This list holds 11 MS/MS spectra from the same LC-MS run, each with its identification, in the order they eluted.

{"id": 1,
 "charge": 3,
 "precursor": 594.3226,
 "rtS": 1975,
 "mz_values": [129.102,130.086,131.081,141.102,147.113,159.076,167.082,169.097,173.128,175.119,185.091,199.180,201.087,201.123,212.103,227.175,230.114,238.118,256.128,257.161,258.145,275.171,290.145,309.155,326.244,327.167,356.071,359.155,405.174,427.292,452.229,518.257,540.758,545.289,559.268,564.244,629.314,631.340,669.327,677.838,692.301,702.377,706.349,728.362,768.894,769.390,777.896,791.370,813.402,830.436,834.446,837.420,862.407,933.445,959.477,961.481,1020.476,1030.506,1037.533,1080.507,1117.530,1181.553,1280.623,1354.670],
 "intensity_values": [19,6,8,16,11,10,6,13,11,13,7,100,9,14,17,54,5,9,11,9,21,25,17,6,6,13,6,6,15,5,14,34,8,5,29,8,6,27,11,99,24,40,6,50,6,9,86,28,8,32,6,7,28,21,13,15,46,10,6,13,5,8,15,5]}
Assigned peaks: 147.113 = y1 +K; 275.171 = y2 +Q; 518.257 = y5 +AGD; 629.314 = y13++; 1354.670 = y14 +P; 677.838 = y14++; 728.362 = y15++ +T; 777.896 = y16++ +V; 834.446 = y17++ +I; 227.175 = b2 +LI; 326.244 = b3 +V; 427.292 = b4 +T; 129.102 = y1-H2O; 130.086 = y1-NH3; 257.161 = y2-H2O; 258.145 = y2-NH3; 669.327 = y14-NH3++; 768.894 = y16-H2O++; 769.390 = y16-NH3++; 199.180 = a2; 141.102 = int PA-CO; 169.097 = int PA; 173.128 = int VT-CO; 201.123 = int VT; 238.118 = int TPG-H2O; 256.128 = int TPG
Interpretation: LIVTPGVRPAGSDAGDQK, probability 90%
Intensity explained: 54% | Backbone bonds with an ion: 8 of 17 | Protein match: Orotidine 5'-phosphate decarboxylase (pyrF, A1AY33) | Taxon: Paracoccus denitrificans
Looks chimeric with: ASAEQALIDDR, charge 2, m/z 594.80; its peaks: 159.076 = b2; 175.119 = y1; 230.114 = b3; 290.145 = y2; 359.155 = b4; 405.174 = y3; 631.340 = y5; 702.377 = y6; 830.436 = y7; 959.477 = y8

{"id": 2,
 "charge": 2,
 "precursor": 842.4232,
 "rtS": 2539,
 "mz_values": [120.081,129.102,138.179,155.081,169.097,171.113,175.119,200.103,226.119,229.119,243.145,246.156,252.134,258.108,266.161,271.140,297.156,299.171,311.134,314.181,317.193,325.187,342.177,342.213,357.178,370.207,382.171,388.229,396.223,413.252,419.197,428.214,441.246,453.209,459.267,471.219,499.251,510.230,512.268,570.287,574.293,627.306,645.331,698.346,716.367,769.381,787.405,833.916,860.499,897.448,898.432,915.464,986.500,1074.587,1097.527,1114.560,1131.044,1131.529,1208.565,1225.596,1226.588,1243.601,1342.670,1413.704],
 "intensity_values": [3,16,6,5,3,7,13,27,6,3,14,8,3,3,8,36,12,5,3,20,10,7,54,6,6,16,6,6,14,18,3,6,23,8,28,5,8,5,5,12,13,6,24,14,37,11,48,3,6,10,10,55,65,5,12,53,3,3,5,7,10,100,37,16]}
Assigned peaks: 175.119 = y1 +R; 246.156 = y2 +A; 317.193 = y3 +A; 388.229 = y4 +A; 459.267 = y5 +A; 574.293 = y6 +D; 645.331 = y7 +A; 716.367 = y8 +A; 787.405 = y9 +A; 915.464 = y10 +Q; 986.500 = y11 +A; 1114.560 = y12 +Q; 1243.601 = y13 +E; 1342.670 = y14 +V; 1413.704 = y15 +A; 200.103 = b3 +AAG; 271.140 = b4 +A; 342.177 = b5 +A; 441.246 = b6 +V; 570.287 = b7 +E; 698.346 = b8 +Q; 769.381 = b9 +A; 897.448 = b10 +Q; 898.432 = y10-NH3; 1097.527 = y12-NH3; 243.145 = a4; 314.181 = a5; 413.252 = a6; 833.916 = p-NH3++; 171.113 = int AV; 229.119 = int VE; 258.108 = int EQ; 299.171 = int GAAV; 357.178 = int VEQ; 428.214 = int AVEQ
Interpretation: AAGAAVEQAQAAADAAAAR, probability 99%
Intensity explained: 81% | Backbone bonds with an ion: 16 of 18 | Protein match: Secretion protein HlyD family protein (Pden_4685, A1BB52) | Taxon: Paracoccus denitrificans

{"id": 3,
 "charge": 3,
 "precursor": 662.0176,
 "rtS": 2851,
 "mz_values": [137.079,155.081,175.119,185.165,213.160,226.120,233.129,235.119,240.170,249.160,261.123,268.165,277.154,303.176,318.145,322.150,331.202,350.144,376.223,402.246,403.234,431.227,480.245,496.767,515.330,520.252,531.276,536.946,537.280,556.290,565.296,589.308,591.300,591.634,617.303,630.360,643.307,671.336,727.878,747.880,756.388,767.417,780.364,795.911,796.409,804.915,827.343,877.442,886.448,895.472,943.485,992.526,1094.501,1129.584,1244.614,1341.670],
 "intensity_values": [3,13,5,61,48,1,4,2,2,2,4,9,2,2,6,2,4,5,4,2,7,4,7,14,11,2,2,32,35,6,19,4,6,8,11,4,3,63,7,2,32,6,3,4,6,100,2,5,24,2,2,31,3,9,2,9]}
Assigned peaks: 175.119 = y1 +R; 303.176 = y2 +Q; 402.246 = y3 +V; 515.330 = y4 +L; 630.360 = y5 +D; 767.417 = y6 +H; 895.472 = y7 +Q; 1129.584 = y9 +HP; 565.296 = y9++; 1244.614 = y10 +D; 1341.670 = y11 +P; 671.336 = y11++; 727.878 = y12++ +L; 756.388 = y13++ +G; 804.915 = y14++ +P; 536.946 = y14+++; 886.448 = y15++ +Y; 591.300 = y15+++; 213.160 = b2 +VI; 376.223 = b3 +Y; 992.526 = b9; 496.767 = b9++; 556.290 = y9-H2O++; 747.880 = y13-NH3++; 795.911 = y14-H2O++; 796.409 = y14-NH3++; 877.442 = y15-H2O++; 185.165 = a2; 155.081 = int PG; 226.120 = int PQ; 233.129 = int YP-CO; 235.119 = int HP; 249.160 = int IY-CO; 261.123 = int YP; 268.165 = int PGL; 277.154 = int IY; 318.145 = int YPG; 350.144 = int PDH; 431.227 = int IYPG; 480.245 = int PGLPD; 617.303 = int PGLPDH; 537.280 = y14+++ isotope; 591.634 = y15+++ isotope
Interpretation: VIYPGLPDHPQHDLVQR, probability 99%
Intensity explained: 94% | Backbone bonds with an ion: 15 of 16 | Protein match: O-succinylhomoserine sulfhydrylase (metZ, A1BA18) | Taxon: Paracoccus denitrificans

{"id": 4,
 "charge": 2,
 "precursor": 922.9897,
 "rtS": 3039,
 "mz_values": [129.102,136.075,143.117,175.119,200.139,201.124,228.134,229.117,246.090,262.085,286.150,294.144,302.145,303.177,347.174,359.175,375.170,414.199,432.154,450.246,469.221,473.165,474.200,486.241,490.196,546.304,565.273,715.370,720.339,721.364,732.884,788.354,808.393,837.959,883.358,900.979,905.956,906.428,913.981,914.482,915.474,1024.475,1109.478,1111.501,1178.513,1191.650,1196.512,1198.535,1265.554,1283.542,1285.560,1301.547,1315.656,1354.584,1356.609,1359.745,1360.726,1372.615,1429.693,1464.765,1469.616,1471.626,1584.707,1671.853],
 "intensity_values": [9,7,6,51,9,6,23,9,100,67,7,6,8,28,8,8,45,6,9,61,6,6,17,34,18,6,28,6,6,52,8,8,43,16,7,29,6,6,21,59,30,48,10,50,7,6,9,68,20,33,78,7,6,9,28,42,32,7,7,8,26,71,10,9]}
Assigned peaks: 175.119 = y1 +R; 303.177 = y2 +Q; 1191.650 = y11; 1359.745 = y13 +PA; 486.241 = b5; 715.370 = b15++; 286.150 = y2-NH3; 546.304 = y4-NH3; 469.221 = b5-NH3; 913.981 = p-H2O++; 914.482 = p-NH3++
Interpretation: NTGGRPAGSITAAQFLQR, probability 90%
Intensity explained: 18% | Backbone bonds with an ion: 5 of 17 | Protein match: Probable cytosol aminopeptidase (pepA, A1B0H0) | Taxon: Paracoccus denitrificans
Looks chimeric with: M[Oxidation]NIDASSSTDSGVDFGAR, charge 2, m/z 923.40; its peaks: 262.085 = b2; 375.170 = b3; 450.246 = y4; 490.196 = b4; 565.273 = y5; 721.364 = y7; 808.393 = y8; 1024.475 = y10; 1111.501 = y11; 1198.535 = y12; 1285.560 = y13; 1356.609 = y14; 1471.626 = y15; 1584.707 = y16

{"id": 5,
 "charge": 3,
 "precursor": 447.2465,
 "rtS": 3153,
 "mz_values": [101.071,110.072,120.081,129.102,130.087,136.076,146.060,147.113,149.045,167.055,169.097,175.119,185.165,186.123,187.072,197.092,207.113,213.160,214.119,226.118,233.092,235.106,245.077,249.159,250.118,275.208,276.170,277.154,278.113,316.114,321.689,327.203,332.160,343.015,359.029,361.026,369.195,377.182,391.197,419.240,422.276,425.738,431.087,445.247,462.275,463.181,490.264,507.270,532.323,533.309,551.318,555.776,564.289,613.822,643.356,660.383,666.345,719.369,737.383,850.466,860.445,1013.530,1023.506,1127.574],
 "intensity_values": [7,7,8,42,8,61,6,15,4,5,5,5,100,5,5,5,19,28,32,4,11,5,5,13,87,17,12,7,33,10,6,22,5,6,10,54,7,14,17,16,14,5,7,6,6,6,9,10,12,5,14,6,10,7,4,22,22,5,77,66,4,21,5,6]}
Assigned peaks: 147.113 = y1 +K; 275.208 = y2 +K; 422.276 = y3 +F; 551.318 = y4 +E; 666.345 = y5 +D; 737.383 = y6 +A; 369.195 = y6++; 850.466 = y7 +L; 425.738 = y7++; 1013.530 = y8 +Y; 507.270 = y8++; 1127.574 = y9 +N; 564.289 = y9++; 613.822 = y10++ +V; 213.160 = b2 +IV; 327.203 = b3 +N; 490.264 = b4 +Y; 129.102 = y1-H2O; 130.087 = y1-NH3; 533.309 = y4-H2O; 719.369 = y6-H2O; 555.776 = y9-NH3++; 185.165 = a2; 186.123 = int VN-CO; 187.072 = int AD; 214.119 = int VN; 245.077 = int DE; 249.159 = int YL-CO; 250.118 = int NY-CO; 276.170 = int FK; 277.154 = int YL; 278.113 = int NY; 316.114 = int ADE; 377.182 = int VNY; 391.197 = int NYL; 463.181 = int ADEF; 120.081 = Imm-F; 136.076 = Imm-Y
Interpretation: IVNYLADEFKK, probability 99%
Intensity explained: 77% | Backbone bonds with an ion: 10 of 10 | Protein match: Chaperone protein DnaK (dnaK, A1B4E9) | Taxon: Paracoccus denitrificans

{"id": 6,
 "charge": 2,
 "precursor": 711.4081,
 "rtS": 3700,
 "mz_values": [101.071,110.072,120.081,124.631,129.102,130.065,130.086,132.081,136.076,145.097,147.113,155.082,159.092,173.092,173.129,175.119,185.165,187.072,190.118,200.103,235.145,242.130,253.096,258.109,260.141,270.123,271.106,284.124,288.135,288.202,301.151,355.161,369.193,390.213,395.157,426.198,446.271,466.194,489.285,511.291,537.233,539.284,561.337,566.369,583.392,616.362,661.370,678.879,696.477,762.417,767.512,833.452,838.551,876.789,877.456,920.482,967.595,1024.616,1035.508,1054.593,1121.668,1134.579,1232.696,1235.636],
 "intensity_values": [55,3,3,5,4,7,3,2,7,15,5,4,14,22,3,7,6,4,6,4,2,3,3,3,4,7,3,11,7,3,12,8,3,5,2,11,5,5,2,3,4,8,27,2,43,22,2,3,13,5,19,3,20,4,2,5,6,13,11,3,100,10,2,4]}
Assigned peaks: 175.119 = y1 +R; 288.202 = y2 +L; 583.392 = y5 +PVV; 696.477 = y6 +I; 767.512 = y7 +A; 838.551 = y8 +A; 967.595 = y9 +E; 1024.616 = y10 +G; 1121.668 = y11 +P; 561.337 = y11++; 173.092 = b2 +TA; 301.151 = b3 +Q; 566.369 = y5-NH3; 1232.696 = y12-NH3; 616.362 = y12-H2O++; 155.082 = b2-H2O; 284.124 = b3-NH3; 145.097 = a2; 187.072 = int GE; 200.103 = int AQ; 258.109 = int GEA; 355.161 = int PGEA; 426.198 = int PGEAA; 539.284 = int PGEAAI; 101.071 = Imm-Q
Interpretation: TAQPGEAAIPVVLR, probability 99%
Intensity explained: 71% | Backbone bonds with an ion: 10 of 13 | Protein match: sn-glycerol-3-phosphate import ATP-binding protein UgpC (ugpC, A1B9Q7) | Taxon: Paracoccus denitrificans

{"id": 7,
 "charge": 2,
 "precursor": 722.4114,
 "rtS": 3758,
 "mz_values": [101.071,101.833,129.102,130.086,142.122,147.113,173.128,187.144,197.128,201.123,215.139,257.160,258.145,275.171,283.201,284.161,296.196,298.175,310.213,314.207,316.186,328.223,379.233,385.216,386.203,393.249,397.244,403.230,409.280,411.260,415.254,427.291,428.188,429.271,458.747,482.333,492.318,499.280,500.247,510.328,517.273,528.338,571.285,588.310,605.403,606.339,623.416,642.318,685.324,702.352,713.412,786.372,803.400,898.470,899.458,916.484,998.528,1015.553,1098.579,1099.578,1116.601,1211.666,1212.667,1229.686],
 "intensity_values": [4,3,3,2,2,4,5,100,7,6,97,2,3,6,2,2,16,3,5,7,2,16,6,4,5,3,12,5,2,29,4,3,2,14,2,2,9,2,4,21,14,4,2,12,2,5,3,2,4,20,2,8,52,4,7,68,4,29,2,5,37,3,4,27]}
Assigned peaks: 147.113 = y1 +K; 275.171 = y2 +Q; 403.230 = y3 +Q; 517.273 = y4 +N; 588.310 = y5 +A; 702.352 = y6 +N; 803.400 = y7 +T; 916.484 = y8 +L; 458.747 = y8++; 1015.553 = y9 +V; 1116.601 = y10 +T; 1229.686 = y11 +L; 215.139 = b2 +TI; 328.223 = b3 +L; 429.271 = b4 +T; 528.338 = b5 +V; 129.102 = y1-H2O; 130.086 = y1-NH3; 257.160 = y2-H2O; 258.145 = y2-NH3; 386.203 = y3-NH3; 500.247 = y4-NH3; 571.285 = y5-NH3; 685.324 = y6-NH3; 786.372 = y7-NH3; 898.470 = y8-H2O; 899.458 = y8-NH3; 998.528 = y9-NH3; 499.280 = y9-H2O++; 1099.578 = y10-NH3; 1211.666 = y11-H2O; 1212.667 = y11-NH3; 606.339 = y11-H2O++; 197.128 = b2-H2O; 310.213 = b3-H2O; 411.260 = b4-H2O; 510.328 = b5-H2O; 623.416 = b6-H2O; 187.144 = a2; 713.412 = p-H2O++; 173.128 = int TV-CO; 201.123 = int TV; 296.196 = int LTV-H2O; 314.207 = int LTV; 415.254 = int TVLT; 427.291 = int ILTV; 428.188 = int NANQ; 101.071 = Imm-Q
Interpretation: TILTVLTNANQQK, probability 99%
Intensity explained: 92% | Backbone bonds with an ion: 11 of 12 | Protein match: UspA domain protein (Pden_1849, A1B352) | Taxon: Paracoccus denitrificans

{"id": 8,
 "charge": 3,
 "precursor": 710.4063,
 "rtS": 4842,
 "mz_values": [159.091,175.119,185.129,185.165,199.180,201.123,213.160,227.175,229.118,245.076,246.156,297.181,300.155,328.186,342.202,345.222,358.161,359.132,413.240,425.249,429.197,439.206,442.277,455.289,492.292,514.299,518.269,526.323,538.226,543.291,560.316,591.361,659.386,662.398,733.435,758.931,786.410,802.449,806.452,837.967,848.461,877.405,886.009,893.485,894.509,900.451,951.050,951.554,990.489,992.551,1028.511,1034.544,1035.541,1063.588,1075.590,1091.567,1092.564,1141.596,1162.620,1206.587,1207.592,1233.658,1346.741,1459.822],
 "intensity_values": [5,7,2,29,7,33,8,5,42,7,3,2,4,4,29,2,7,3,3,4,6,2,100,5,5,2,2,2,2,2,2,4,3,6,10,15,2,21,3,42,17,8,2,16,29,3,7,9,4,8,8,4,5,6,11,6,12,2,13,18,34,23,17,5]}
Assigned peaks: 175.119 = y1 +R; 345.222 = y3 +GI; 442.277 = y4 +P; 758.931 = y15++; 802.449 = y16++ +S; 837.967 = y17++ +A; 894.509 = y18++ +L; 951.050 = y19++ +L; 229.118 = b2 +DL; 342.202 = b3 +L; 455.289 = b4 +L; 526.323 = b5 +A; 1459.822 = b15; 425.249 = y4-NH3; 201.123 = a2; 185.129 = int LA; 199.180 = int LL-CO; 227.175 = int LL; 951.554 = y19++ isotope
Interpretation: DLLLASPAGPRPTIGLDPGIR, probability 90%
Intensity explained: 52% | Backbone bonds with an ion: 9 of 20 | Protein match: Small ribosomal subunit protein bS1 (Pden_4458, A1BAH8) | Taxon: Paracoccus denitrificans
Looks chimeric with: VIDGWDAAVFVAR, charge 2, m/z 709.87; its peaks: 213.160 = b2; 246.156 = y2; 328.186 = b3; 492.292 = y4; 591.361 = y5; 662.398 = y6; 733.435 = y7; 848.461 = y8; 1034.544 = y9; 1091.567 = y10; 1206.587 = y11

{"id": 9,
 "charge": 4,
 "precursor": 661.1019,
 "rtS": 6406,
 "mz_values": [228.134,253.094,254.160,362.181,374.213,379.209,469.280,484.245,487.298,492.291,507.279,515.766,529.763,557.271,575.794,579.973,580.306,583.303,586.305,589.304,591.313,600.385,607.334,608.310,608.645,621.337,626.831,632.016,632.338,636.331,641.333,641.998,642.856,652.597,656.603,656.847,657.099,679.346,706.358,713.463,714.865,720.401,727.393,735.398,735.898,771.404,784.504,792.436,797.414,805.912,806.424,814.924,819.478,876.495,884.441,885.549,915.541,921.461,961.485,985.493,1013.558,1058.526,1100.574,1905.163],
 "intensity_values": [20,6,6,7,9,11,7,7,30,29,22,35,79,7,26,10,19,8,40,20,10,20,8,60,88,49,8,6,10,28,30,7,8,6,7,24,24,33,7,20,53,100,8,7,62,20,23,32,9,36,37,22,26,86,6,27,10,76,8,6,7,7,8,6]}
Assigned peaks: 379.209 = y3 +FGR; 492.291 = y4 +L; 621.337 = y5 +E; 720.401 = y6 +V; 819.478 = y7 +V; 876.495 = y8 +G; 1013.558 = y9 +H; 507.279 = y9++; 1100.574 = y10 +S; 607.334 = y11++ +L; 642.856 = y12++ +A; 735.898 = y13++ +W; 792.436 = y14++ +I; 254.160 = b2 +RP; 636.331 = b6; 735.398 = b7 +V; 806.424 = b8 +A; 921.461 = b9 +D; 1058.526 = b10 +H; 529.763 = b10++; 586.305 = b11++ +I; 679.346 = b12++ +W; 714.865 = b13++ +A; 771.404 = b14++ +L; 814.924 = b15++ +S; 589.304 = b16+++ +H; 608.310 = b17+++ +G; 961.485 = b18++ +V; 641.333 = b18+++; 362.181 = y3-NH3; 727.393 = y13-NH3++; 706.358 = b13-NH3++; 805.912 = b15-H2O++; 656.603 = p-H2O++++; 656.847 = p-NH3++++; 253.094 = int DH; 608.645 = b17+++ isotope; 657.099 = p-NH3++++ isotope
Interpretation: RPPPGMVADHIWALSHGVVELFGR, probability 99%
Intensity explained: 77% | Backbone bonds with an ion: 17 of 23 | Protein match: Transcriptional regulator, TetR family (Pden_2847, A1B5Y7) | Taxon: Paracoccus denitrificans

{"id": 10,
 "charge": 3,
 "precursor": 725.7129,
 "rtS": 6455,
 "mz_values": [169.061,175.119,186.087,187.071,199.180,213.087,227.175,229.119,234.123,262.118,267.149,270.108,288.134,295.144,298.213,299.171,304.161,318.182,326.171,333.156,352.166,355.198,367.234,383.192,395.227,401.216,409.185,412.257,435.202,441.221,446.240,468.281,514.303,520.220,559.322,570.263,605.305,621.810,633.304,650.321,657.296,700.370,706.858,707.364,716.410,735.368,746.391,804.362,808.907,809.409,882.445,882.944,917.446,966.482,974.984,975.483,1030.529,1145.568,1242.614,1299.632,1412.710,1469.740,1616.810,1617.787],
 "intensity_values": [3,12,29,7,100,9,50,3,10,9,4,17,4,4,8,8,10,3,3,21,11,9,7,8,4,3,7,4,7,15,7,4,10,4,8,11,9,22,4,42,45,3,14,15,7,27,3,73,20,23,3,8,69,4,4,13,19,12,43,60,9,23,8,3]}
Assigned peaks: 175.119 = y1 +R; 304.161 = y2 +E; 441.221 = y3 +H; 570.263 = y4 +E; 657.296 = y5 +S; 804.362 = y6 +F; 917.446 = y7 +L; 1030.529 = y8 +I; 1145.568 = y9 +D; 1242.614 = y10 +P; 621.810 = y10++; 1299.632 = y11 +G; 650.321 = y11++; 1412.710 = y12 +L; 706.858 = y12++; 1469.740 = y13 +G; 735.368 = y13++; 1616.810 = y14 +F; 808.907 = y14++; 882.445 = y15++ +F; 974.984 = y17++ +AN; 227.175 = b2 +LI; 298.213 = b3 +A; 412.257 = b4 +N; 559.322 = b5 +F; 395.227 = b4-NH3; 746.391 = b7-NH3; 199.180 = a2; 186.087 = int AN; 213.087 = int PD; 229.119 = int DI; 234.123 = int NF-CO; 262.118 = int NF; 267.149 = int FF-CO; 270.108 = int GPD; 295.144 = int FF; 299.171 = int IAN; 318.182 = int FGL; 326.171 = int PDI; 333.156 = int ANF; 352.166 = int FFG; 383.192 = int LGPD; 409.185 = int NFF; 446.240 = int IANF; 707.364 = y12++ isotope; 809.409 = y14++ isotope
Interpretation: LIANFFGLGPDILFSEHER, probability 99%
Intensity explained: 89% | Backbone bonds with an ion: 17 of 18 | Protein match: Putative transcriptional regulator, XRE family (Pden_1093, A1B107) | Taxon: Paracoccus denitrificans

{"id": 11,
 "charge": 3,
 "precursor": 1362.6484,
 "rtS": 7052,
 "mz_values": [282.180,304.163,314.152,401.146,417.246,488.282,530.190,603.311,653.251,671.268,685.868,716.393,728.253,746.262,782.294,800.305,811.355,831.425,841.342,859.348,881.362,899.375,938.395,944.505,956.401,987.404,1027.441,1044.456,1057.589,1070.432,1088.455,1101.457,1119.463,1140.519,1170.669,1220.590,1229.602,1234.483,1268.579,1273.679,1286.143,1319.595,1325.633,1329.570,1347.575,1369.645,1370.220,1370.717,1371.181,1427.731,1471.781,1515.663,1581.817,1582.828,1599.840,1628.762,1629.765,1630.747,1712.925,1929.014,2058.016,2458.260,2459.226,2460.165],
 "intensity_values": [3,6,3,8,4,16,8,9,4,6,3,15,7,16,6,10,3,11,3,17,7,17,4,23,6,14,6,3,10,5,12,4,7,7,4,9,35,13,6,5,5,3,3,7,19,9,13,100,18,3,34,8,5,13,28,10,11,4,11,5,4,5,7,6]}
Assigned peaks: 304.163 = y2 +ER; 417.246 = y3 +L; 488.282 = y4 +A; 603.311 = y5 +D; 716.393 = y6 +L; 831.425 = y7 +D; 944.505 = y8 +L; 1057.589 = y9 +I; 1170.669 = y10 +L; 1273.679 = y11 +C; 1370.717 = y12 +P; 685.868 = y12++; 1471.781 = y13 +T; 1599.840 = y14 +Q; 1712.925 = y15 +I; 1929.014 = y17 +SE; 2058.016 = y18 +E; 1229.602 = y22++; 1286.143 = y23++ +L; 671.268 = b6; 800.305 = b7 +E; 899.375 = b8 +V; 956.401 = b9 +G; 1119.463 = b10 +Y; 1234.483 = b11 +D; 1347.575 = b12 +I; 1515.663 = b14 +PA; 1628.762 = b15 +L; 1581.817 = y14-H2O; 1582.828 = y14-NH3; 1220.590 = y22-H2O++; 653.251 = b6-H2O; 782.294 = b7-H2O; 881.362 = b8-H2O; 938.395 = b9-H2O; 1101.457 = b10-H2O; 1329.570 = b12-H2O; 282.180 = int IPA; 314.152 = int PCL; 401.146 = int PGMD; 530.190 = int PGMDE; 1629.765 = b15 isotope
Interpretation: TDFSGYEVGYDIPALPGMDESEIQTPCLILDLDALER, probability 90%
Protein match: 3-hydroxy-D-aspartate aldolase (bhcC, A1B8Z1) | Taxon: Paracoccus denitrificans

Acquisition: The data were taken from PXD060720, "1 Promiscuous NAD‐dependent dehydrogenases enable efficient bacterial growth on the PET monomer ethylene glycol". Biological source: Paracoccus denitrificans SD1. The sample: material: cells. Proteolysis was carried out with trypsin. MS/MS on Orbitrap Exploris 480, fragmentation by HCD.